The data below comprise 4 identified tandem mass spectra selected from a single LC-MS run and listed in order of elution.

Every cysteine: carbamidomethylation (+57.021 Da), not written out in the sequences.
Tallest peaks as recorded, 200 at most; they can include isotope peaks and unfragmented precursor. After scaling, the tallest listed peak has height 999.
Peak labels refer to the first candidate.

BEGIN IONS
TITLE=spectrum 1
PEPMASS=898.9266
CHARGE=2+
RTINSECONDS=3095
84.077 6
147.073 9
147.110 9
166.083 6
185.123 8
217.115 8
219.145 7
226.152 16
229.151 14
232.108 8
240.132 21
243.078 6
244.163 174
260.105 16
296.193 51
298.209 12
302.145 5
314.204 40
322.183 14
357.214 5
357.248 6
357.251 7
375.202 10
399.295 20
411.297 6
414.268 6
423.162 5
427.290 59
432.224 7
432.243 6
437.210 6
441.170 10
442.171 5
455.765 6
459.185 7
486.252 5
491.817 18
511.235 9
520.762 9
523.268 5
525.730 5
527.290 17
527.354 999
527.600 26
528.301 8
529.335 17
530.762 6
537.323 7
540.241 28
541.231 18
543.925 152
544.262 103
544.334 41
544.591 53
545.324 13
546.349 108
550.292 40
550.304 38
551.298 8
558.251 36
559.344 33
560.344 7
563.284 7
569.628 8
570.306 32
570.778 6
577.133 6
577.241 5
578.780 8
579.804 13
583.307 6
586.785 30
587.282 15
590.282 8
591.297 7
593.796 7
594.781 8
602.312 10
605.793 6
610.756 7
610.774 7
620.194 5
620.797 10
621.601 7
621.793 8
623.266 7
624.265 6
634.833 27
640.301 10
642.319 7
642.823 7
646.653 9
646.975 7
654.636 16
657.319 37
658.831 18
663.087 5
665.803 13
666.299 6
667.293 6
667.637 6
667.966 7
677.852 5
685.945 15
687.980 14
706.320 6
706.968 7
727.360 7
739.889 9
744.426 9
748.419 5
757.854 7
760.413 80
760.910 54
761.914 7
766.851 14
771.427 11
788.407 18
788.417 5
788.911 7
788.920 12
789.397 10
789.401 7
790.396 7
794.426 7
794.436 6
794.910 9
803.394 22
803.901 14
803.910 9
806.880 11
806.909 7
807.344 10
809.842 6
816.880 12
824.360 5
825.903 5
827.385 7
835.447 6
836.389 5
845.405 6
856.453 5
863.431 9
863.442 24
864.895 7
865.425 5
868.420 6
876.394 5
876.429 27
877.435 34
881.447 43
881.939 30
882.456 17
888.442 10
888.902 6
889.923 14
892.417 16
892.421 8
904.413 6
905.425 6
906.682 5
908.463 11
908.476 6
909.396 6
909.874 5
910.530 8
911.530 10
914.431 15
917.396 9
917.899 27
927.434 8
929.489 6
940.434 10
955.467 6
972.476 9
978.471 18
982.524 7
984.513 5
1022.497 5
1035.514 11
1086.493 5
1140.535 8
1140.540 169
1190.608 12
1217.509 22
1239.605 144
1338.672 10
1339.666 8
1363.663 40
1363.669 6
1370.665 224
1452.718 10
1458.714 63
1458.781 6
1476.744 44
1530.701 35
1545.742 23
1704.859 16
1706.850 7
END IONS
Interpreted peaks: y10 at 1140.540, y11 at 1239.605, b7 at 657.319, b6 at 558.251, b6-H2O at 540.241, y8 at 876.429, b6-NH3 at 541.231, y5 at 527.290, parent-H2O++ at 889.923, y13 at 1452.718, y7 at 789.397, b5-H2O at 441.170, y12 at 1338.672, b7-NH3 at 640.301, y12 isotope at 1339.666, y7 isotope at 790.396, b5 at 459.185, y6 at 642.319, y10++ at 570.778, b9-NH3 at 904.413, b5-H2O isotope at 442.171, y16-NH3++ at 825.903
Top candidate: EAGSNVVYTSFDGPTPR (0.90)

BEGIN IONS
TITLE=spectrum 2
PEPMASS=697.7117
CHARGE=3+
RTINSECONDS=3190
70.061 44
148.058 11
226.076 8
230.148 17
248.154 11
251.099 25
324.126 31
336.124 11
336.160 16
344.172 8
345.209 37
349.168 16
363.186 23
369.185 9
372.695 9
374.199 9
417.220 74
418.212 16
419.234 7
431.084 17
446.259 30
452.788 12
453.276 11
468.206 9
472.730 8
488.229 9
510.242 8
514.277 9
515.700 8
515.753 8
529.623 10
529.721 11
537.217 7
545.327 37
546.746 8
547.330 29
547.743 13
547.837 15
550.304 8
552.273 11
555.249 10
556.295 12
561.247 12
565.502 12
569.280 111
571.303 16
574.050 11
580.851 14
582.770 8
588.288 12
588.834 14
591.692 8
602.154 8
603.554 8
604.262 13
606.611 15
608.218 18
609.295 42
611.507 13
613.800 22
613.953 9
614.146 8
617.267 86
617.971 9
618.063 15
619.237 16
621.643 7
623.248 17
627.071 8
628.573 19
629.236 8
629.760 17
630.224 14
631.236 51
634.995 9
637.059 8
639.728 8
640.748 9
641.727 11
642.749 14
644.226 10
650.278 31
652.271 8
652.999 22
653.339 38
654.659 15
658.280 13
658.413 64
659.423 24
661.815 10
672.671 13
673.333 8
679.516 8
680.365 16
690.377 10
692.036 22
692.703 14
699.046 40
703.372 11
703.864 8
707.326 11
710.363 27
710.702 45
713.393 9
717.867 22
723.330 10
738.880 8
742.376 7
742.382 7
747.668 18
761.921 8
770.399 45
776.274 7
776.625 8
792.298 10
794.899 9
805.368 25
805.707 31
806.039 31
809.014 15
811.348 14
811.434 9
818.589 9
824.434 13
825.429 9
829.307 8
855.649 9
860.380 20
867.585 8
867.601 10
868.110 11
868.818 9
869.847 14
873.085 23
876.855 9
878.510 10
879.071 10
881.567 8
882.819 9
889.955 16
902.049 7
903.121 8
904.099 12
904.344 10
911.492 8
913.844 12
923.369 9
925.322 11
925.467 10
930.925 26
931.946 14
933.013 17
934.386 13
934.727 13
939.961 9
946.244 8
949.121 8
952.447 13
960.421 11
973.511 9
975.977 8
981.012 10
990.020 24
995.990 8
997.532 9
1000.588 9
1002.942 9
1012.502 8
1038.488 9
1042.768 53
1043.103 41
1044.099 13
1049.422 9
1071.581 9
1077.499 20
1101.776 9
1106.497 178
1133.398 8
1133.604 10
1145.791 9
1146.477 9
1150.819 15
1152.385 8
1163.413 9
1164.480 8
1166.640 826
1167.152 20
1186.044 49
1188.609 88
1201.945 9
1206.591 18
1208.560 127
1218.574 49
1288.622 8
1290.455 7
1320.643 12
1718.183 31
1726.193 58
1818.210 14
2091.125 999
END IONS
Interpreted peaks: parent at 2091.125, y6 at 658.413, y3 at 345.209, y5 at 545.327, y4 at 446.259, parent-NH3+++ at 692.036, b11 at 1206.591, y2-H2O at 230.148, b12 at 1320.643, b5-NH3 at 552.273, y18-NH3++ at 981.012, y10 at 1071.581, y14++ at 761.921
Top candidate: INNNIHSLNADNIIVTPTK (0.90)

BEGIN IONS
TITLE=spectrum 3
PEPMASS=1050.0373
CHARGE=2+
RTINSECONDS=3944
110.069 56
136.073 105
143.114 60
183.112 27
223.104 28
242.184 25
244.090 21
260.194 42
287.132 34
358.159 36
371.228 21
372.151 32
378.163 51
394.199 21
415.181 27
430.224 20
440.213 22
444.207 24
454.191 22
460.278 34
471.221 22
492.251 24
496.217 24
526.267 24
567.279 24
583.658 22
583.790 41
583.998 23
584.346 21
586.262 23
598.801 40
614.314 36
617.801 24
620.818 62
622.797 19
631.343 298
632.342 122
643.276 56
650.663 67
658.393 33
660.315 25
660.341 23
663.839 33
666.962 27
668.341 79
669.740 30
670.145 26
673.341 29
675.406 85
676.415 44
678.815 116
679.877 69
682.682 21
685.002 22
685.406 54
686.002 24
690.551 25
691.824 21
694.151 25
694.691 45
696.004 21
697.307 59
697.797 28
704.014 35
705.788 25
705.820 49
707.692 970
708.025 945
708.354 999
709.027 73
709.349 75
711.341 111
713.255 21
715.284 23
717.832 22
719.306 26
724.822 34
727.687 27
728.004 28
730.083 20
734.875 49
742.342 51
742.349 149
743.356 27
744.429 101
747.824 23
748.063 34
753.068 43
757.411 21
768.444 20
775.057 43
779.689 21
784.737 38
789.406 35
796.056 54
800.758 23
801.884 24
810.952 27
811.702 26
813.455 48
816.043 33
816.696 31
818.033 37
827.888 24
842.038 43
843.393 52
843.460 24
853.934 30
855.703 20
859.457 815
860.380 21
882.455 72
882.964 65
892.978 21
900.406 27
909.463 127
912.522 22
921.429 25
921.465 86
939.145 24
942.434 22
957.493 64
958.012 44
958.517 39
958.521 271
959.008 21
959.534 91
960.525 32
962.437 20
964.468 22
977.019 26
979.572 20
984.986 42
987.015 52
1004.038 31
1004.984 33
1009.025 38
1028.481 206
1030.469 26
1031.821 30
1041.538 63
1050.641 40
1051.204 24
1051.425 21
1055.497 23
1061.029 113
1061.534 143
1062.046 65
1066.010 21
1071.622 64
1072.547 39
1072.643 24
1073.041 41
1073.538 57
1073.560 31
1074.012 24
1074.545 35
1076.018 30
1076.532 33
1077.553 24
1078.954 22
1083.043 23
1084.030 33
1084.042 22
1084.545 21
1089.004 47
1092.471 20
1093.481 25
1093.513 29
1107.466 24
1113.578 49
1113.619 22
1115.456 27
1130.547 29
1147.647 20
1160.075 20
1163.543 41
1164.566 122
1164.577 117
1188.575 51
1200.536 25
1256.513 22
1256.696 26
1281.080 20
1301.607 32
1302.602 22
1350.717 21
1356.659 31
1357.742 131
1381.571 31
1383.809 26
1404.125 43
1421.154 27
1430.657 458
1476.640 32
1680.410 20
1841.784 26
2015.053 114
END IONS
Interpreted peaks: y8 at 859.457, y6 at 631.343, y9 at 958.521, b10 at 1028.481, y13 at 1357.742, y6 isotope at 632.342, y7 at 744.429, y10 at 1071.622, parent-NH3++ at 1041.538, b6 at 643.276, b8 at 843.393, b7 at 742.342, y2 at 260.194, y19-NH3++ at 984.986, y6-NH3 at 614.314, b3 at 358.159, y4 at 460.278, internal-GNAE at 372.151, b4 at 415.181, b9 at 900.406, y12 at 1256.696, y3-H2O at 371.228
Top candidate: LDEGPMVTGQLVDLGNAEIK (0.99)

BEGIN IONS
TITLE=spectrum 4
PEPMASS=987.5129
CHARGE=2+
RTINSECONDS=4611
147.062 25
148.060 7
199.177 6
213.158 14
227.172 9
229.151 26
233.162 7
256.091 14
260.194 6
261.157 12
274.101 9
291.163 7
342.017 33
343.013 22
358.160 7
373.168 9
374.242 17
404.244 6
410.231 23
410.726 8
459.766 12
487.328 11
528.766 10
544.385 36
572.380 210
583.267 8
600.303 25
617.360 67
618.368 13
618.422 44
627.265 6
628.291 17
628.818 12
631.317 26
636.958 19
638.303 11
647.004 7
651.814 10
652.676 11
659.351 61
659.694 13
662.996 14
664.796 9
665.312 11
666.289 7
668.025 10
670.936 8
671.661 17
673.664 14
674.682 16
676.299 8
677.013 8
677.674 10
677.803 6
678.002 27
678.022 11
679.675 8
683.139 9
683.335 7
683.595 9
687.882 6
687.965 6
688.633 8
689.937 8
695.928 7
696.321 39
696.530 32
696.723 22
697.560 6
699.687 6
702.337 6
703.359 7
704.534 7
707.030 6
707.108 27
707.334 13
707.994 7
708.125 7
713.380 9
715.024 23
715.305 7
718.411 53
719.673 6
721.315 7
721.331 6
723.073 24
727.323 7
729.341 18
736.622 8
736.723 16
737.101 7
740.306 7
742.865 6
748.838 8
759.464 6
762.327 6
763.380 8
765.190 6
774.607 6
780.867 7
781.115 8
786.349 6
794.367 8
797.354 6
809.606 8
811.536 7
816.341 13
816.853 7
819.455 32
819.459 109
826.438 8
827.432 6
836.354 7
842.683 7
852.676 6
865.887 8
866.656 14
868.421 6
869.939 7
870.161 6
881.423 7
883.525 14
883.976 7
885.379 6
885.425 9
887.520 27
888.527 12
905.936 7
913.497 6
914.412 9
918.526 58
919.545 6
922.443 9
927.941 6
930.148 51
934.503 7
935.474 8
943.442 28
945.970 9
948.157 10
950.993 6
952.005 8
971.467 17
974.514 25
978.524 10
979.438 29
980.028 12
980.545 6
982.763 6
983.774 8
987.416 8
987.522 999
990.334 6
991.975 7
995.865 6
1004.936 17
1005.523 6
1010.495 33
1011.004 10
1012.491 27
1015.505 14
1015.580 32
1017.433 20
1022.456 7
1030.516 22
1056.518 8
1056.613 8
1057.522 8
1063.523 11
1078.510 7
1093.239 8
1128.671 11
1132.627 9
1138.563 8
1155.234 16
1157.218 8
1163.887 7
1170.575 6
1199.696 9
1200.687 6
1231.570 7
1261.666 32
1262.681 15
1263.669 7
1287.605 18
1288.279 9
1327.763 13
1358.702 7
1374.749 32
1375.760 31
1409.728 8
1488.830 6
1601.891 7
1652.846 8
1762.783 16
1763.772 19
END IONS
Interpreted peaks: parent++ at 987.522, y6 at 617.360, y9 at 918.526, y7 at 718.411, y8 at 819.455, y12 at 1261.666, y13 at 1374.749, y13 isotope at 1375.760, b6 at 600.303, b3-H2O at 256.091, y6 isotope at 618.368, y9++ at 459.766, parent-H2O++ at 978.524, b7 at 713.380, b3 at 274.101, b4 at 373.168, y11 at 1132.627, b10 at 1056.518, b10 isotope at 1057.522, b6-NH3 at 583.267, b11-NH3 at 1138.563, y15 at 1601.891, y2 at 260.194, y13++ at 687.882
Top candidate: GSEVNIIEDVVTTGNSVLK (0.90)

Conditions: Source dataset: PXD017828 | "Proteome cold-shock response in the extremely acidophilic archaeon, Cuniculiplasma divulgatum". The sample was sourced from Cuniculiplasma divulgatum. The sample: strain: S5 (JCM 30642T); material: cells; medium: modified DSMZ medium 88. Proteolysis was carried out with trypsin.